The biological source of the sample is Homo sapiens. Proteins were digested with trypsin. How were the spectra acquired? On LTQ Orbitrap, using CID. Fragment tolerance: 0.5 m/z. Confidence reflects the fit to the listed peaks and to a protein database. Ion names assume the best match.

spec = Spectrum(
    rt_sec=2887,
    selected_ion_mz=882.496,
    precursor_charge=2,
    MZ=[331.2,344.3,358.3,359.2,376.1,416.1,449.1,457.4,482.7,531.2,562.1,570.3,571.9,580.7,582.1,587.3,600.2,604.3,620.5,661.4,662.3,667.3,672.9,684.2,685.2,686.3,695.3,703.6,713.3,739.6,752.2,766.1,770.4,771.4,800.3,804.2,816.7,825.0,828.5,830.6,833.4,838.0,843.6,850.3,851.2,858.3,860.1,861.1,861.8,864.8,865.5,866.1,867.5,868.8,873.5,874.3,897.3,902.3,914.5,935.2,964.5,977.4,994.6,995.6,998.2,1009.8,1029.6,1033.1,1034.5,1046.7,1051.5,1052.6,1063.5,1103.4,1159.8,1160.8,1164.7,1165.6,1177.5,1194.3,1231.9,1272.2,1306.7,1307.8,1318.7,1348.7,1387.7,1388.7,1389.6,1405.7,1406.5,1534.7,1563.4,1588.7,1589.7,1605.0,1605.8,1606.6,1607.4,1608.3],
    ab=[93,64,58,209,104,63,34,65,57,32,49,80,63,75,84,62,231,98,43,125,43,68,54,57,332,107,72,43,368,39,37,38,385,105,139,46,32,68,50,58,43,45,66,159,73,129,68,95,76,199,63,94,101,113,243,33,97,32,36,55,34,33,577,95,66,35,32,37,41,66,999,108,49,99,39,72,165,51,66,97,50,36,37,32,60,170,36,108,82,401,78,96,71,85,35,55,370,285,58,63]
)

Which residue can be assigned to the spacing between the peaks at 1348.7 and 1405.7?
A difference of 57.0 is observed; it matches glycine (G), residue mass 57.0.

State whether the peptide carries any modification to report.
Yes, the peptide carries a TMT 6/10/11-plex tag on the N-terminus.

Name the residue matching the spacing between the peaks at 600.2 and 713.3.
Measured gap 113.1 versus residue mass 113.1: a match to leucine or isoleucine (L/I).

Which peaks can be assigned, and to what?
{"y6": 604.3, "y8 +PV": 800.3, "y10 +PP": 994.6, "y11 +G": 1051.5, "y12 +L": 1164.7, "y14 +PS": 1348.7, "y15 +G": 1405.7, "b1 +(+229.16)-E": 359.2, "b4 +GPS": 600.2, "b5 +L": 713.3, "b6 +G": 770.4, "b7 +P": 867.5, "b8 +P": 964.5, "b10 +PV": 1160.8, "b12 +AS": 1318.7, "y6-NH3": 587.3, "y11-NH3": 1034.5, "y15-H2O": 1387.7, "y15-NH3": 1388.7, "b5-H2O": 695.3, "a1": 331.2, "prec-H2O(2+)": 873.5, "b6 isotope": 771.4, "y10 isotope": 995.6, "y11 isotope": 1052.6, "y12 isotope": 1165.6, "y15-NH3 isotope": 1389.6, "y15 isotope": 1406.5}

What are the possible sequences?
(+229.16)-EGPSLGPPPVASALSR [99%]

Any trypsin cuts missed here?
The peptide contains none.